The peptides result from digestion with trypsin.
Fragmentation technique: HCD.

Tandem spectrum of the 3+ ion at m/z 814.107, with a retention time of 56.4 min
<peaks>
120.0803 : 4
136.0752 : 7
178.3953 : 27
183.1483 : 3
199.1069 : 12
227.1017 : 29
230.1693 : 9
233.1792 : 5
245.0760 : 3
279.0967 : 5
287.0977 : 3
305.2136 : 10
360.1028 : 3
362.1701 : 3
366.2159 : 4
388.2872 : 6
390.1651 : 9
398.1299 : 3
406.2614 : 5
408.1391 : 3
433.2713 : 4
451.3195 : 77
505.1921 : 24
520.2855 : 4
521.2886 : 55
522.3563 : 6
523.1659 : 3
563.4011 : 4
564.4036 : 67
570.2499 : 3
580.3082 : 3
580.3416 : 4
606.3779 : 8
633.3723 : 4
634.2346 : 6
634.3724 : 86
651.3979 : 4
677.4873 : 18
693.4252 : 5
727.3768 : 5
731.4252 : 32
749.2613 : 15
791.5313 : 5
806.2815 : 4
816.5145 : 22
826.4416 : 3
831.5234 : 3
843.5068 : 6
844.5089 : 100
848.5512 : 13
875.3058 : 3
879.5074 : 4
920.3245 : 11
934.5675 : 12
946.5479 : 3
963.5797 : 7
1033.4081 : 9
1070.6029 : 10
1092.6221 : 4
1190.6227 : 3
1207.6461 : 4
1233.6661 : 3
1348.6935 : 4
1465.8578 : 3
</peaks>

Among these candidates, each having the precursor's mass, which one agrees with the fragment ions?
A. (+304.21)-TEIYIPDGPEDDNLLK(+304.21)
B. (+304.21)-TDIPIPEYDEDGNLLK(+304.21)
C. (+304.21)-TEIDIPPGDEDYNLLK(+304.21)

Answer: B
Matching b and y ions: 5 for A, 16 for B and 6 for C.

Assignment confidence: high
Identified fragments:
immonium Y 136.0752
int(PE-CO) 199.1069
int(PE) 227.1017
int(DE) 245.0760
int(YD) 279.0967
int(DGN) 287.0977
intact tag 305.2136
int(DED) 360.1028
int(PEY) 390.1651
b1 406.2614
int(EYD) 408.1391
y1 451.3195
int(PEYD) 505.1921
b2 521.2886
int(YDED) 523.1659
y2 564.4036
a3 606.3779
int(PEYDE) 634.2346
b3 634.3724
y3 677.4873
b4 731.4252
int(PEYDED) 749.2613
y4 791.5313
a5 816.5145
y5-NH3 831.5234
b5 844.5089
y5 848.5512
y6-NH3 946.5479
y6 963.5797
b7 1070.6029
y7 1092.6221
y8-NH3 1190.6227
y8 1207.6461
b8 1233.6661
b9 1348.6935